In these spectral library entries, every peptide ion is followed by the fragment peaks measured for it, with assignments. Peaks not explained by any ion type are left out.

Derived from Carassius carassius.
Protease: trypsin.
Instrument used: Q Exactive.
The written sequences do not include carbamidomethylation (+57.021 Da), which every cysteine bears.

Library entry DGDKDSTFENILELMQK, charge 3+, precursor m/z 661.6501
226.082 5 internal-EN-H2O
243.134 3 internal-LE
244.093 5 internal-EN
257.160 5 y2-H2O
258.145 6 y2-NH3
260.106 5 internal-MQ
275.171 6 y2
277.119 7 internal-FE
356.216 6 internal-ILE
391.163 5 internal-FEN
406.211 7 y3
519.296 18 y4
648.334 43 y5
701.272 13 b7-H2O
719.288 10 b7
761.422 100 y6
866.349 27 b8
874.516 7 y7
988.558 17 y8
995.390 28 b9
1109.435 27 b10
Certainty: confident

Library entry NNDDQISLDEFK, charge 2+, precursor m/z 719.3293
212.067 4 b2-NH3
229.094 6 b2
230.077 4 internal-ND
244.094 3 internal-DQ
294.180 17 y2
327.093 7 b3-NH3
344.122 4 b3
405.211 5 y3-H2O
423.225 5 y3
442.117 5 b4-NH3
459.143 5 b4
538.248 23 y4
683.267 5 b6-NH3
738.368 100 y6
851.453 44 y7
962.478 8 y8-NH3
1094.532 36 y9
1209.562 43 y10
Certainty: confident